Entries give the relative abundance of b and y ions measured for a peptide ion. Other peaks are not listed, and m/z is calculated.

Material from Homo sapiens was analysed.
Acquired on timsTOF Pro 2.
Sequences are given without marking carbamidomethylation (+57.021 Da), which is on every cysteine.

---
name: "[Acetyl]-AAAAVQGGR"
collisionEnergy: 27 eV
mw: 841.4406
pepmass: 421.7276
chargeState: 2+
mzs: [256.129, 289.162, 327.166, 417.220, 426.235, 516.289, 587.326, 658.363, 729.400]
intensities: [51, 22, 19, 76, 26, 50, 100, 79, 28]
assignment: ["b3", "y3", "b4", "y4", "b5", "y5", "y6", "y7", "y8"]

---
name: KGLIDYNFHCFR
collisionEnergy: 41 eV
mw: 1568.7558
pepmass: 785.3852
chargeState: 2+
mzs: [412.292, 527.319, 619.277, 690.382, 766.345, 804.425, 880.388, 1043.452, 1088.552, 1158.479, 1271.563, 1395.651, 1441.668]
intensities: [39, 37, 53, 41, 100, 47, 62, 37, 44, 62, 58, 59, 52]
assignment: ["b4", "b5", "y4", "b6", "y5", "b7", "y6", "y7", "b9", "y8", "y9", "b11", "y11"]

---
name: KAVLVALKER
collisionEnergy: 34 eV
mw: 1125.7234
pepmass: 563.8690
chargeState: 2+
mzs: [299.208, 304.162, 412.292, 511.360, 545.341, 582.397, 616.378, 715.446, 828.530, 927.599, 952.619, 998.636]
intensities: [67, 52, 50, 35, 78, 54, 100, 52, 55, 37, 42, 69]
assignment: ["b3", "y2", "b4", "b5", "y4", "b6", "y5", "y6", "y7", "y8", "b9", "y9"]

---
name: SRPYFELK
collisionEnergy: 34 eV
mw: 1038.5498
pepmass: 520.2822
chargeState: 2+
mzs: [389.239, 504.257, 536.308, 651.325, 780.367, 796.424, 893.452, 952.525]
intensities: [54, 66, 61, 87, 100, 57, 65, 91]
assignment: ["y3", "b4", "y4", "b5", "b6", "y6", "b7", "y7"]